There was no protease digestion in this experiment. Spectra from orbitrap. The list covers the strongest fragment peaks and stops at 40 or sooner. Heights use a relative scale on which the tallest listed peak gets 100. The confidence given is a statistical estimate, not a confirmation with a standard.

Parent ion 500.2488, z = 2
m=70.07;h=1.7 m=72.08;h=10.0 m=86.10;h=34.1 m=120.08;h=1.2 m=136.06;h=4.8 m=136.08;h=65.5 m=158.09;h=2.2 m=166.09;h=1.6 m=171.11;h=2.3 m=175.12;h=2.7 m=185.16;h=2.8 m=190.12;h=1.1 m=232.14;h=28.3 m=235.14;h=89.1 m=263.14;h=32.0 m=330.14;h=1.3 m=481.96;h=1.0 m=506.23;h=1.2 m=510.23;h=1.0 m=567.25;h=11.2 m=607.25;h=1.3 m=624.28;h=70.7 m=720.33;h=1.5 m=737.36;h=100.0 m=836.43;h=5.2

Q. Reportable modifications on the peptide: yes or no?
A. No, none.

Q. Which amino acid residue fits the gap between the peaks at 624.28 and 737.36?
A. For a gap of 113.08, the match is leucine or isoleucine (L/I), with residue mass 113.08.

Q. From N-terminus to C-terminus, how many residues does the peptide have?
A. Its length is 9 residues.

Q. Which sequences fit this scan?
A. YVIGGYDGR (0.99)

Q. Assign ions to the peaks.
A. 175.12 (y1); 232.14 (y2); 510.23 (y4); 567.25 (y5); 624.28 (y6); 737.36 (y7); 836.43 (y8); 263.14 (b2); 158.09 (y1-NH3); 330.14 (y3-NH3); 607.25 (y6-NH3); 720.33 (y7-NH3); 235.14 (a2); 171.11 (int IG); 72.08 (imm. V); 86.10 (imm. L/I); 136.08 (imm. Y)

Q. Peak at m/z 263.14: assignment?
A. m/z 263.14: b2, the first 2 residues (YV), charge 1+.